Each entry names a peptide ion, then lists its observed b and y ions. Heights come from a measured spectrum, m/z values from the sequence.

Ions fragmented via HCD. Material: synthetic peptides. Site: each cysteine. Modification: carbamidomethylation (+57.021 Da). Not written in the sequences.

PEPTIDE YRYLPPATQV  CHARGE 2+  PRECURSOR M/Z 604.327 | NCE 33
118.086 / 7 y(1)
246.145 / 14 y(2)
320.172 / 12 b(2)
347.190 / 54 b(5)(2+)
347.193 / 54 y(3)
395.716 / 16 b(6)(2+)
431.235 / 7 b(7)(2+)
481.758 / 11 b(8)(2+)
483.235 / 15 b(3)
515.282 / 8 y(5)
596.319 / 100 b(4)
612.335 / 38 y(6)
693.372 / 16 b(5)
861.462 / 61 b(7)
962.509 / 22 b(8)
1090.568 / 5 b(9)

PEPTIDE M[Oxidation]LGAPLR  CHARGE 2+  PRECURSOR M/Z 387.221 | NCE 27
175.119 / 8 y(1)
261.127 / 11 b(2)
288.203 / 3 y(2)
313.703 / 1 y(6)(2+)
318.148 / 5 b(3)
385.256 / 24 y(3)
389.185 / 1 b(4)
456.293 / 10 y(4)
513.314 / 100 y(5)
626.398 / 17 y(6)

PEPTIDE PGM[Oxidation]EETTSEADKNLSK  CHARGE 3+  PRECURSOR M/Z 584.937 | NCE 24
147.113 / 48 y(1)
155.081 / 25 b(2)
234.145 / 32 y(2)
295.187 / 25 y(5)(2+)
302.117 / 14 b(3)
388.219 / 24 y(7)(2+)
452.740 / 18 y(8)(2+)
461.272 / 14 y(4)
496.256 / 32 y(9)(2+)
597.304 / 19 y(11)(2+)
661.250 / 22 b(6)
661.825 / 33 y(12)(2+)
704.394 / 19 y(6)
726.347 / 47 y(13)(2+)
775.431 / 29 y(7)
799.864 / 50 y(14)(2+)
803.849 / 18 b(15)(2+)
828.375 / 100 y(15)(2+)
904.473 / 15 y(8)

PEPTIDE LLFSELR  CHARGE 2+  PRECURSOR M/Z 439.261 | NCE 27
175.119 / 4 y(1)
227.175 / 17 b(2)
288.203 / 4 y(2)
326.177 / 8 y(5)(2+)
417.246 / 4 y(3)
504.278 / 10 y(4)
651.346 / 100 y(5)
764.430 / 26 y(6)

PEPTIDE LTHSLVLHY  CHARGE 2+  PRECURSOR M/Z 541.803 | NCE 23
182.081 / 100 y(1)
215.139 / 7 b(2)
319.140 / 16 y(2)
352.198 / 15 b(3)
434.737 / 97 y(7)(2+)
451.266 / 54 b(8)(2+)
485.261 / 22 y(8)(2+)
531.293 / 7 y(4)
644.377 / 6 y(5)
651.382 / 6 b(6)
731.409 / 24 y(6)
764.466 / 13 b(7)
868.468 / 15 y(7)

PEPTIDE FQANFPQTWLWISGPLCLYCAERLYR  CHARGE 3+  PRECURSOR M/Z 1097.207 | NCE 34
175.119 / 12 y(1)
276.134 / 44 b(2)
347.171 / 13 b(3)
451.266 / 5 y(3)
461.214 / 9 b(4)
607.367 / 4 y(4)
608.283 / 13 b(5)
835.911 / 10 y(13)(2+)
879.427 / 20 y(14)(2+)
935.969 / 13 y(15)(2+)
1029.008 / 29 y(16)(2+)
1085.550 / 19 y(17)(2+)
1178.590 / 17 y(18)(2+)
1229.114 / 12 y(19)(2+)
1293.143 / 8 y(20)(2+)
1341.670 / 100 y(21)(2+)
1415.204 / 11 y(22)(2+)
1472.225 / 11 y(23)(2+)
1507.744 / 16 y(24)(2+)
1757.846 / 3 y(14)